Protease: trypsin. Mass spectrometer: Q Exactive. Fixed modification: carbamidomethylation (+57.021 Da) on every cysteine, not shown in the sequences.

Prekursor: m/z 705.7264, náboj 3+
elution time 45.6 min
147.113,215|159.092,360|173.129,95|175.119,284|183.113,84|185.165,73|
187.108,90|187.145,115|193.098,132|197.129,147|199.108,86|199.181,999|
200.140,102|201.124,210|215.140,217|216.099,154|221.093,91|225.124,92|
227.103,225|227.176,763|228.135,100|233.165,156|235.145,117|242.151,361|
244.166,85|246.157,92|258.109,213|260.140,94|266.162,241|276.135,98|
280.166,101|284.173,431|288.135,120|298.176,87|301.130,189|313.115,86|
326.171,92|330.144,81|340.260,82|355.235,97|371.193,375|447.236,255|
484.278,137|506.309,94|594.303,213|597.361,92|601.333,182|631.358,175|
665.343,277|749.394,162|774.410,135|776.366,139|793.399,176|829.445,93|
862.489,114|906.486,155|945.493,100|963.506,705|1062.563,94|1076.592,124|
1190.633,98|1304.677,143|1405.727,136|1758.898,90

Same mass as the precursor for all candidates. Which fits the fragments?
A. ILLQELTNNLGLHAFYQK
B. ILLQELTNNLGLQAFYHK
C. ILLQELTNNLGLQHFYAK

Answer: B

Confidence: 0.99
Ion assignments: a2 = 199.181, b2 = 227.176, y8 = 963.506, y2 = 284.173, internal-LQE = 371.193, internal-LQ = 242.151, y5 = 665.343, y3 = 447.236, y2-H2O = 266.162, internal-LT = 215.140, y1 = 147.113, y4 = 594.303, internal-QE = 258.109, internal-YH = 301.130, y6 = 793.399, y7 = 906.486, internal-TN = 216.099, internal-LT-H2O = 197.129, y11 = 1304.677, internal-LLQE = 484.278, y12 = 1405.727, y9 = 1076.592, internal-LT-CO = 187.145, internal-NL-CO = 200.140, internal-NL = 228.135, y10 = 1190.633, internal-LLQ = 355.235, b5 = 597.361, y15-NH3 = 1758.898, b3 = 340.260, internal-TNN = 330.144